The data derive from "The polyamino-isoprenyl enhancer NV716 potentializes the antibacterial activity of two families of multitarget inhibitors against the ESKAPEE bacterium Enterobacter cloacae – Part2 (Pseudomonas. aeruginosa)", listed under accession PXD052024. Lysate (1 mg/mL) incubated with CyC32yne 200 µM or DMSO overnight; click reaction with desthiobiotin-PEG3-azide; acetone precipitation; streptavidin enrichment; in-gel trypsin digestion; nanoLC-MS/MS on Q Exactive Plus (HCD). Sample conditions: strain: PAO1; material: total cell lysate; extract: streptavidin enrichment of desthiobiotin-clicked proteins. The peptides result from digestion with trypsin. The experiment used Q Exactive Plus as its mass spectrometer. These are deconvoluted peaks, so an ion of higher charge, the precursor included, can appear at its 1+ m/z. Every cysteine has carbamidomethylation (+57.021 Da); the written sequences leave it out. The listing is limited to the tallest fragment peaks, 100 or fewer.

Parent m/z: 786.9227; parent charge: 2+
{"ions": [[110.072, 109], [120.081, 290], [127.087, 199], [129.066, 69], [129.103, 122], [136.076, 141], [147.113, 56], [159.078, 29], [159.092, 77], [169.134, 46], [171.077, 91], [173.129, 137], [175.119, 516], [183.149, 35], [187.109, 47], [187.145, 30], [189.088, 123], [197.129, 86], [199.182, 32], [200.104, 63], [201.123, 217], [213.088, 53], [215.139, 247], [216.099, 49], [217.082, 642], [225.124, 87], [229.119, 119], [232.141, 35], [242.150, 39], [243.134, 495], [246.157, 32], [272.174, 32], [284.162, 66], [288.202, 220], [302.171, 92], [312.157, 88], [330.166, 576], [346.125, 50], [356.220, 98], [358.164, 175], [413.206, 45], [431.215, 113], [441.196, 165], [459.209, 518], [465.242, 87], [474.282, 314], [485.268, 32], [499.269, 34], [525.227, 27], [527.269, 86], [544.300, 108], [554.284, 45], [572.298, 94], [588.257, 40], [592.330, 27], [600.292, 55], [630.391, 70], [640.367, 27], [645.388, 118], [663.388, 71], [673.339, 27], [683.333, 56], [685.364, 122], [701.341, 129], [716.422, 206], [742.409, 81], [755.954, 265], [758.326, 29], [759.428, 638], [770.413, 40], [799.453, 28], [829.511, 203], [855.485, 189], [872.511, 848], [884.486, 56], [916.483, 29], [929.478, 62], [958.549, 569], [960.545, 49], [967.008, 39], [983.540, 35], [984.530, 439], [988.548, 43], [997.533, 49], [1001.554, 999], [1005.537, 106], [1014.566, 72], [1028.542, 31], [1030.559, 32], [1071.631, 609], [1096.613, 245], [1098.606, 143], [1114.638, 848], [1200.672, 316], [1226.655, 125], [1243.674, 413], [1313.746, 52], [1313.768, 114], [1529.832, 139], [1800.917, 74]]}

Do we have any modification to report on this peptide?
Yes: carbamylation on K9.

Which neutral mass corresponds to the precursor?
The m/z less the proton mass (1.00728), all multiplied by 2, is 1571.831 Da.

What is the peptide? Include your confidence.
TDLELELNK[Carbamyl]WIR (strong, 90%)

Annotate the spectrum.
mz,ion
159.092,imm. W
175.119,y1
189.088,a2
201.123,int DL-28
215.139,int LE-28
217.082,b2
225.124,int LE-18
229.119,int DL
243.134,int LE
288.202,y2
302.171,a3
312.157,b3-18
330.166,b3
356.220,int LEL
358.164,int DLE
431.215,a4
441.196,b4-18
459.209,b4
474.282,y3
544.300,a5
554.284,b5-18
572.298,b5
645.388,y4
673.339,a6
701.341,b6
759.428,y5
855.485,y6-17
872.511,y6
983.540,y7-18
984.530,y7-17
1001.554,y7
1114.638,y8
1226.655,y9-17
1243.674,y9

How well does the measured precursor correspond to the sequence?
The expected m/z is 786.9227, making the error +0.1 ppm.